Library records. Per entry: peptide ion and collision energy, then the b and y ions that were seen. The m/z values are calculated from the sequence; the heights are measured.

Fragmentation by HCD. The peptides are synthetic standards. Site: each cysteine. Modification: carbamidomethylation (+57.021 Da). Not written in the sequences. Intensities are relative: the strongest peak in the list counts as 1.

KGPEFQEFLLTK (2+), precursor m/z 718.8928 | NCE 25
{248.160, 1.000} = y2
{626.335, 0.640} = y10^2+
{1189.625, 0.550} = b10
{654.845, 0.480} = y11^2+
{1308.683, 0.460} = y11
{1076.541, 0.410} = b9
{361.245, 0.380} = y3
{147.113, 0.360} = y1
{1290.673, 0.250} = b11
{645.840, 0.220} = b11^2+
{963.457, 0.200} = b8
{816.389, 0.190} = b7
{1025.567, 0.170} = y8
{621.397, 0.160} = y5
{538.774, 0.140} = b9^2+
{878.498, 0.130} = y7
{474.329, 0.110} = y4
{1251.662, 0.110} = y10
{482.232, 0.100} = b8^2+
{750.440, 0.100} = y6
{412.219, 0.090} = b4
{186.124, 0.080} = b2
{559.287, 0.070} = b5
{595.316, 0.070} = b10^2+
{687.346, 0.040} = b6
{1154.609, 0.040} = y9
{408.698, 0.020} = b7^2+

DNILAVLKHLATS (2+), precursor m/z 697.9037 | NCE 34
{230.077, 1.000} = b2
{343.161, 0.620} = b3
{939.562, 0.200} = y9
{528.278, 0.170} = y5
{456.245, 0.140} = b4
{769.457, 0.120} = y7
{1052.646, 0.120} = y10
{527.282, 0.110} = b5
{868.525, 0.110} = y8
{656.373, 0.100} = y6
{207.098, 0.080} = y2
{526.827, 0.080} = y10^2+
{502.798, 0.060} = b9^2+
{559.340, 0.060} = b10^2+
{594.859, 0.060} = b11^2+
{626.351, 0.060} = b6
{583.369, 0.040} = y11^2+
{645.382, 0.030} = b12^2+
{470.285, 0.020} = y9^2+
{1117.673, 0.020} = b10
{278.135, 0.010} = y3
{434.766, 0.010} = y8^2+
{739.435, 0.010} = b7
{1188.710, 0.010} = b11

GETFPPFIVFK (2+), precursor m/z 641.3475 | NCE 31
{847.508, 1.000} = y7
{424.257, 0.320} = y7^2+
{288.119, 0.200} = b3
{187.071, 0.150} = b2
{750.455, 0.150} = y6
{994.576, 0.080} = y8
{294.181, 0.040} = y2
{1095.624, 0.040} = y9
{393.250, 0.030} = y3
{147.113, 0.020} = y1
{497.792, 0.020} = y8^2+
{506.334, 0.020} = y4
{375.731, 0.010} = y6^2+
{653.402, 0.010} = y5

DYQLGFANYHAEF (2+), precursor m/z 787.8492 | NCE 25
{1055.458, 1.000} = y9
{407.156, 0.870} = b3
{1168.542, 0.440} = y10
{851.368, 0.340} = y7
{279.098, 0.290} = b2
{998.437, 0.240} = y8
{780.331, 0.180} = y6
{503.225, 0.170} = y4
{520.240, 0.170} = b4
{577.262, 0.130} = b5
{648.804, 0.100} = y11^2+
{666.288, 0.090} = y5
{724.330, 0.080} = b6
{166.086, 0.050} = y1
{795.367, 0.040} = b7
{1280.569, 0.040} = b11
{1296.601, 0.040} = y11
{705.310, 0.020} = b12^2+
{730.336, 0.020} = y12^2+
{528.233, 0.010} = y9^2+
{584.775, 0.010} = y10^2+
{1072.473, 0.010} = b9
{1409.612, 0.010} = b12

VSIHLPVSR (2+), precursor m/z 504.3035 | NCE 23
{458.272, 1.000} = y4
{354.711, 0.830} = y6^2+
{571.356, 0.620} = y5
{411.253, 0.490} = y7^2+
{550.335, 0.480} = b5
{708.415, 0.470} = y6
{454.769, 0.450} = y8^2+
{437.251, 0.370} = b4
{175.119, 0.090} = y1
{187.108, 0.080} = b2
{821.499, 0.060} = y7
{262.151, 0.030} = y2
{908.531, 0.030} = y8
{647.388, 0.020} = b6
{833.488, 0.020} = b8

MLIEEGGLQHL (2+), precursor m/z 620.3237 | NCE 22
{554.776, 1.000} = b10^2+
{995.516, 0.810} = y9
{882.432, 0.790} = y8
{245.132, 0.770} = b2
{498.261, 0.630} = y9^2+
{624.346, 0.420} = y6
{753.389, 0.400} = y7
{487.258, 0.200} = b4
{358.216, 0.190} = b3
{616.301, 0.190} = b5
{1108.546, 0.190} = b10
{132.102, 0.170} = y1
{567.325, 0.120} = y5

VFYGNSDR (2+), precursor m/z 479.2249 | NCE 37
{711.306, 1.000} = y6
{548.242, 0.560} = y5
{175.119, 0.340} = y1
{858.374, 0.220} = y7
{247.144, 0.130} = b2
{491.221, 0.080} = y4
{377.178, 0.040} = y3
{290.146, 0.030} = y2

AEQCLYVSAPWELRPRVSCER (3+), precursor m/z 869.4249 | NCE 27
{871.941, 1.000} = y14^2+
{921.476, 1.000} = y15^2+
{1003.007, 1.000} = y16^2+
{175.119, 0.667} = y1
{586.819, 0.667} = y9^2+
{1059.548, 0.667} = y8
{1139.565, 0.667} = y18^2+
{1216.578, 0.667} = b20^2+
{792.907, 0.333} = y12^2+

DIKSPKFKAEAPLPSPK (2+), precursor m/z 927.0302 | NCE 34
{244.166, 1.000} = y2
{428.250, 0.760} = y4
{1409.815, 0.410} = y13
{444.245, 0.390} = b4
{638.387, 0.360} = y6
{705.411, 0.240} = y13^2+
{909.504, 0.240} = y9
{1425.810, 0.230} = b13
{748.927, 0.220} = y14^2+
{709.424, 0.200} = y7
{1037.599, 0.200} = y10
{1184.667, 0.200} = y11
{331.198, 0.150} = y3
{357.213, 0.150} = b3
{1215.673, 0.140} = b11
{869.517, 0.130} = y16^2+
{812.975, 0.120} = y15^2+
{1496.847, 0.120} = y14
{147.113, 0.100} = y1
{656.885, 0.090} = y12^2+
{838.467, 0.090} = y8
{1144.636, 0.080} = b10
{816.461, 0.060} = b7
{1312.762, 0.060} = y12
{541.334, 0.050} = y5
{713.409, 0.050} = b13^2+
{944.556, 0.050} = b8
{229.118, 0.040} = b2
{608.340, 0.040} = b11^2+
{805.451, 0.040} = b15^2+
{1609.895, 0.040} = b15
{669.393, 0.030} = b6
{1015.594, 0.030} = b9
{592.837, 0.020} = y11^2+
{519.303, 0.010} = y10^2+

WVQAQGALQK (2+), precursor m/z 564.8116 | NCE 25
{843.468, 1.000} = y8
{715.410, 0.460} = y7
{286.155, 0.410} = b2
{516.314, 0.190} = y5
{414.214, 0.170} = b3
{942.537, 0.170} = y9
{644.373, 0.150} = y6
{422.238, 0.120} = y8^2+
{147.113, 0.060} = y1
{275.171, 0.050} = y2
{388.255, 0.050} = y3
{485.251, 0.050} = b4
{471.772, 0.040} = y9^2+
{459.293, 0.030} = y4
{613.309, 0.030} = b5
{741.368, 0.020} = b7
{854.452, 0.020} = b8
{982.510, 0.020} = b9

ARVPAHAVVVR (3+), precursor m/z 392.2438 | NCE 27
{495.304, 1.000} = b5
{543.361, 0.900} = y5
{316.685, 0.750} = b6^2+
{472.324, 0.630} = y4
{352.204, 0.320} = b7^2+
{373.256, 0.250} = y3
{340.714, 0.240} = y6^2+
{175.119, 0.170} = y1
{401.738, 0.110} = b8^2+
{327.214, 0.080} = b3
{632.363, 0.080} = b6
{451.272, 0.060} = b9^2+
{274.187, 0.050} = y2
{680.420, 0.050} = y6
{424.759, 0.040} = y8^2+

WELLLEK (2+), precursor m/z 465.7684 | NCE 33
{744.450, 1.000} = y6
{615.408, 0.840} = y5
{389.239, 0.720} = y3
{276.155, 0.570} = y2
{502.324, 0.490} = y4
{147.113, 0.470} = y1
{316.129, 0.340} = b2
{429.213, 0.110} = b3
{542.297, 0.020} = b4
{784.424, 0.020} = b6
{655.381, 0.010} = b5